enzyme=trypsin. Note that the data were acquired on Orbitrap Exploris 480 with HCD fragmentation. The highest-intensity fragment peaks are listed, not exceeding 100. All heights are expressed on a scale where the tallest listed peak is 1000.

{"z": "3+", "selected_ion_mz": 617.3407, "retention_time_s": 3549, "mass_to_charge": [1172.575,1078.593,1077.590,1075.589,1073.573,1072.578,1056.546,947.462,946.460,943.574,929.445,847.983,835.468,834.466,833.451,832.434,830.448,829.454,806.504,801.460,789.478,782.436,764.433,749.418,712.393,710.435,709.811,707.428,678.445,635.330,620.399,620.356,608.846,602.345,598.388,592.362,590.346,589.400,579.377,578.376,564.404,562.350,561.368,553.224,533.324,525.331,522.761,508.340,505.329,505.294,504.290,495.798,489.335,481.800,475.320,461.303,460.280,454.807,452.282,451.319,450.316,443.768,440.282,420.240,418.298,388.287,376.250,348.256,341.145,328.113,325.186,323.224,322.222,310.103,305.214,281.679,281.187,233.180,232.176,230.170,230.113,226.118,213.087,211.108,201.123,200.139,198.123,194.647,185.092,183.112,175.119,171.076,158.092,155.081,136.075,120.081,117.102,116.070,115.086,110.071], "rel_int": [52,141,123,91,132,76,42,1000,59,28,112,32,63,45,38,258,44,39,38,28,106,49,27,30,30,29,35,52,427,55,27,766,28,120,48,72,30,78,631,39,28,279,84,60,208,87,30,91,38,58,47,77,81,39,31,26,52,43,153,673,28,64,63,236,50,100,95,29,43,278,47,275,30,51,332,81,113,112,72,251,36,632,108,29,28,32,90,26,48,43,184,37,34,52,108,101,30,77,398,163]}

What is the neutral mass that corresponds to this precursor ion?
M = (m/z − 1.00728) × 3 = 1849.000 Da.

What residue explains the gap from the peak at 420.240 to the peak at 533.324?
A gap of 113.084 fits leucine or isoleucine (L/I), residue mass 113.084.

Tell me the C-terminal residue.
Lysine (K)

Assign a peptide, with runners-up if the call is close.
(tmtpro)-DLSPDDPQVQK(tmtpro) (99%)

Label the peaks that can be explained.
451.319 = y_1 +K(tmtpro) | 579.377 = y_2 +Q | 678.445 = y_3 +V | 806.504 = y_4 +Q | 452.282 = y_5²⁺ +P | 420.240 = b_1 +(tmtpro)-D | 533.324 = b_2 +L | 620.356 = b_3 +S | 832.434 = b_5 +PD | 947.462 = b_6 +D | 1172.575 = b_8 +PQ | 561.368 = y_2-H2O | 562.350 = y_2-NH3 | 281.679 = y_2-NH3²⁺ | 789.478 = y_4-NH3 | 443.768 = y_5-NH3²⁺ | 602.345 = b_3-H2O | 929.445 = b_6-H2O | 505.329 = a_2 | 592.362 = a_3 | 183.112 = internal LS-H2O | 185.092 = internal SP | 198.123 = internal PQ-CO | 201.123 = internal LS | 213.087 = internal PD | 226.118 = internal PQ | 325.186 = internal PQV | 328.113 = internal PDD | 341.145 = internal DPQ | 553.224 = internal PDDPQ | 305.214 = cleaved tag